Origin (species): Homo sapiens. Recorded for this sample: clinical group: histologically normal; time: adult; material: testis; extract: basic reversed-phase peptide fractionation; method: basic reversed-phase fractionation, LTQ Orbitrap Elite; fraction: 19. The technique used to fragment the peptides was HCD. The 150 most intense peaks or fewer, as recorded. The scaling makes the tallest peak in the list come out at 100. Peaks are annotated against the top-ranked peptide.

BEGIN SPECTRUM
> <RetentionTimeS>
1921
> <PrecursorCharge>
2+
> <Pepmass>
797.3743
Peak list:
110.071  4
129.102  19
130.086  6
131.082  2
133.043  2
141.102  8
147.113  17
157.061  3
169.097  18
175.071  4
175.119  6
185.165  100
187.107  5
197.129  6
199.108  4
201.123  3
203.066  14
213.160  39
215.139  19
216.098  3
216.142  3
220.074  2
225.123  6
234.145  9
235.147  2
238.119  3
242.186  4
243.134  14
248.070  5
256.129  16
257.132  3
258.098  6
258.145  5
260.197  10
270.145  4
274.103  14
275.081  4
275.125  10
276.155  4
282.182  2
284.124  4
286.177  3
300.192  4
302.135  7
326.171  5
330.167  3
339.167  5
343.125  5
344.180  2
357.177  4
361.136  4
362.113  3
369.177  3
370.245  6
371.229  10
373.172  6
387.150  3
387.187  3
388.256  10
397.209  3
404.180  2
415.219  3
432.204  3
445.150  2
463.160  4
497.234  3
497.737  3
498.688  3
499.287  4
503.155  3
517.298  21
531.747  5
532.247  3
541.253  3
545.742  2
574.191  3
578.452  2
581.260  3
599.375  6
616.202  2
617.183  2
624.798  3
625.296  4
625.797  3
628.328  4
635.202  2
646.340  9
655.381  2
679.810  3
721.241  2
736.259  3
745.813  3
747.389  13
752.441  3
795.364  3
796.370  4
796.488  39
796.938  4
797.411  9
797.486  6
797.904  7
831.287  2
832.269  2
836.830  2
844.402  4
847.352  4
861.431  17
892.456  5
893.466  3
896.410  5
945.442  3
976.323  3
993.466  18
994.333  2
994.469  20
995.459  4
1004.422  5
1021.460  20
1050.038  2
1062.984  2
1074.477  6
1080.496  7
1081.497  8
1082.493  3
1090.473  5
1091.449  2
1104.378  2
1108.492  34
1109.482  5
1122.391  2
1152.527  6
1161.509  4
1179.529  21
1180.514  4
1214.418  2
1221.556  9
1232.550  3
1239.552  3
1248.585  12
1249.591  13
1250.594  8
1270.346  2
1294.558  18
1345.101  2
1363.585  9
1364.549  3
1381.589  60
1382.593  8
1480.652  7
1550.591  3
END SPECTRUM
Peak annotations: 147.113 y1 | 260.197 y2 | 388.256 y3 | 517.298 y4 | 646.340 y5 | 747.389 y6 | 861.431 y7 | 1021.460 y8 | 1108.492 y9 | 1179.529 y10 | 1294.558 y11 | 1381.589 y12 | 1480.652 y13 | 213.160 b2 | 300.192 b3 | 415.219 b4 | 129.102 y1-H2O | 130.086 y1-NH3 | 242.186 y2-H2O | 370.245 y3-H2O | 371.229 y3-NH3 | 499.287 y4-H2O | 628.328 y5-H2O | 844.402 y7-NH3 | 1090.473 y9-H2O | 545.742 y9-H2O²⁺ | 581.260 y10-H2O²⁺ | 1363.585 y12-H2O | 282.182 b3-H2O | 397.209 b4-H2O | 185.165 a2 | 169.097 VS-H2O internal | 175.071 SD-CO internal | 187.107 VS internal | 203.066 SD internal | 216.098 NT internal | 220.074 SC(cam)-CO internal | 248.070 SC(cam) internal | 274.103 SDA internal | 275.081 C(cam)N internal | 284.124 VSD-H2O internal | 302.135 VSD internal | 361.136 SDAS internal | 362.113 SC(cam)N internal | 373.172 VSDA internal | 387.150 EEQ internal | 463.160 SC(cam)NT internal | 133.043 immonium C(cam) | 1382.593 y12+i
First choice: IVSDASC(cam)NTEEQLK (confidence 0.99)
Molecular formula: C64H108N18O27S | Monoisotopic mass: 1592.7352 Da | Precursor error: -0.7 ppm | Matched intensity: 54% | Observed mass: 1592.734 Da | Stretches of unproven order: none